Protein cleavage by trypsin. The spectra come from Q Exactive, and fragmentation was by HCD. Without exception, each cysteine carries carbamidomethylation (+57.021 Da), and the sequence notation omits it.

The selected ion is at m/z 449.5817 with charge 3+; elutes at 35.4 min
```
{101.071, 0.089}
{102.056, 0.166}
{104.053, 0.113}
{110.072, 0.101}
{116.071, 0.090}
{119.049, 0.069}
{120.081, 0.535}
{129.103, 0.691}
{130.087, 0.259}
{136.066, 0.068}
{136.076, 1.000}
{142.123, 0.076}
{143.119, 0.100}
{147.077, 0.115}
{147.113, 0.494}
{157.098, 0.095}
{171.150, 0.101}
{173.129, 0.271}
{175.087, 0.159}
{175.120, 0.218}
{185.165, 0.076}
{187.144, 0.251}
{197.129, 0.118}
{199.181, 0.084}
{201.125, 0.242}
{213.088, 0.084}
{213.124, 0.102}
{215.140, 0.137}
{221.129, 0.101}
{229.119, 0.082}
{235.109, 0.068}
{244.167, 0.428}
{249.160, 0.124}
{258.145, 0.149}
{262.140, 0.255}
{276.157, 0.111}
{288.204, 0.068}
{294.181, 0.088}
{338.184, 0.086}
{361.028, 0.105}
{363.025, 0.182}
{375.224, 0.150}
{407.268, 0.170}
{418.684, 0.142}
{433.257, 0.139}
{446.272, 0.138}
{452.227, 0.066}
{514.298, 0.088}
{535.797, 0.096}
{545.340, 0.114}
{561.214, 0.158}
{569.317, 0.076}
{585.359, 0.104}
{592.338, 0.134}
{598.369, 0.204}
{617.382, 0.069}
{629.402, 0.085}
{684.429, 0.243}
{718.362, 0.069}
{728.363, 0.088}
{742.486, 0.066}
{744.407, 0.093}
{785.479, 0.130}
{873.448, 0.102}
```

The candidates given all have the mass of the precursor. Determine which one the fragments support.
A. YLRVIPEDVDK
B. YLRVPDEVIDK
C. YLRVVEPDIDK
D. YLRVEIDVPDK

Answer: B

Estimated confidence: 0.99
Ion assignments:
| m/z | ion |
|---|---|
| 136.076 | imm. Y |
| 129.103 | y_1-H2O |
| 147.113 | y_1 |
| 130.087 | y_1-NH3 |
| 262.140 | y_2 |
| 102.056 | imm. E |
| 375.224 | y_3 |
| 433.257 | b_3 |
| 592.338 | y_10++ |
| 249.160 | a_2 |
| 873.448 | b_7 |
| 535.797 | y_9++ |
| 744.407 | b_6 |
| 718.362 | y_6 |